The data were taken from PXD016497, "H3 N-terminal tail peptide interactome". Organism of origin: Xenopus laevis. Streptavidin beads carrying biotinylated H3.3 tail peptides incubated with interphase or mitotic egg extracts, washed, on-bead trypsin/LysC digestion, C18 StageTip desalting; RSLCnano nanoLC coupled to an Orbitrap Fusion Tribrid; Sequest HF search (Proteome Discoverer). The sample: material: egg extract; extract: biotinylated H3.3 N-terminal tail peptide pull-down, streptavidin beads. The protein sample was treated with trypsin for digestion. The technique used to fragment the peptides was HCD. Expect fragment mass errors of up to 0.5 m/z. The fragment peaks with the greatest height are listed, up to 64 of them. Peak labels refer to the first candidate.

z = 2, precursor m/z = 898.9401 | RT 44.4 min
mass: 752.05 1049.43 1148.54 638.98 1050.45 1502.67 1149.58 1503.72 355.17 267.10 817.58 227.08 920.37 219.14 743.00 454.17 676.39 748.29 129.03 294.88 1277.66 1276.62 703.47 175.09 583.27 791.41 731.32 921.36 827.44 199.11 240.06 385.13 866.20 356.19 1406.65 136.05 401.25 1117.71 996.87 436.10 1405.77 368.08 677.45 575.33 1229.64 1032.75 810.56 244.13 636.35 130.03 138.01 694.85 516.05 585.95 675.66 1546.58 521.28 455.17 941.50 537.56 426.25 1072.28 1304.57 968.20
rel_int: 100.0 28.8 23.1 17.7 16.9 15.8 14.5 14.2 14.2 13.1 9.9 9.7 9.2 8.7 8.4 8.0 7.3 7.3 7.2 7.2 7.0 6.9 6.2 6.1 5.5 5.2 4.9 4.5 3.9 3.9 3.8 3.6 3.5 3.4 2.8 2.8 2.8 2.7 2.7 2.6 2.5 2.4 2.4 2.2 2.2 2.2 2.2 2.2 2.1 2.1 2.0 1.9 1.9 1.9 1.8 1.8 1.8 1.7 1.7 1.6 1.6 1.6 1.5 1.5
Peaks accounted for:
  175.09 y1 +R
  401.25 y3 +IL
  575.33 y5 +SS
  676.39 y6 +T
  791.41 y7 +D
  920.37 y8 +E
  1049.43 y9 +E
  1148.54 y10 +V
  1276.62 y11 +K
  638.98 y11^2
  1405.77 y12 +E
  703.47 y12^2
  1502.67 y13 +P
  752.05 y13^2
  817.58 y14^2 +M
  748.29 b6
  743.00 y13-H2O^2
  731.32 b6-NH3
  267.10 a2
  677.45 y6 iso1
  921.36 y8 iso1
  1050.45 y9 iso1
  1149.58 y10 iso1
  1503.72 y13 iso1
Peptide: YMPEKVEEDTSSILR
Chance of being right: 99%
Mods: none | Cleavages seen: 12 of 14 | Protein: Propionyl-CoA carboxylase alpha chain, mitochondrial (pcca.L, A0A1L8HH71) | Residues: 645-659 | Observed mass: 1795.866 Da